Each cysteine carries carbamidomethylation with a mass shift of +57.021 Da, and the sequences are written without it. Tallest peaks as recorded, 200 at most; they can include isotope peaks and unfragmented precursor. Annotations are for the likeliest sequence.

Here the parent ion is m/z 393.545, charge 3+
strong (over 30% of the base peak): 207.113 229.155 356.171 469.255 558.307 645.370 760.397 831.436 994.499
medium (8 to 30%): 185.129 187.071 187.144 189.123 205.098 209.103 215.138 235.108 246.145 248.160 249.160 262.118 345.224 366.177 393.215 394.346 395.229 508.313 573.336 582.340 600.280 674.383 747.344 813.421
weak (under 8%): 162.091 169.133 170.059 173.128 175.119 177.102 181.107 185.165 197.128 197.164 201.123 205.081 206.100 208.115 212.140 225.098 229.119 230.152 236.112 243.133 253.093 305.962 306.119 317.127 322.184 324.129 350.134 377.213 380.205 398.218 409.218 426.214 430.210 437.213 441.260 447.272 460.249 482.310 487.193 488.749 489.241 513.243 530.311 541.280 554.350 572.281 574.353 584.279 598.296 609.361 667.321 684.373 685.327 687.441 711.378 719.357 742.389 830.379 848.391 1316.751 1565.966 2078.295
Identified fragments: y8 994.499; y7 831.436; y6 760.397; y5 645.370; b2 185.129; y4 508.313; y2 248.160; y3 395.229; y4-NH3(2+) 246.145; internal DHL 366.177; y7-H2O 813.421; internal ADHL 437.213; internal ADH 324.129; internal YADH 487.193; y2-H2O 230.152; y8-NH3(2+) 489.241; y8-H2O(2+) 488.749; internal DHLF 513.243; y6-H2O 742.389; internal HLF 398.218; internal YAD 350.134
Match: ALYADHLFTK (0.99)
Mods: none
Matched intensity: 39%
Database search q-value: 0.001
Species: Nematostella vectensis
Precursor neutral mass: 1177.613 Da
Cleavage: one end was not made by the enzyme

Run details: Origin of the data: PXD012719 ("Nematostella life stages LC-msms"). The sample was prepared from Nematostella vectensis. Cleaved with trypsin. Spectrometer: Q Exactive. Fragments with a clear isotope pattern were recalculated as singly charged ions.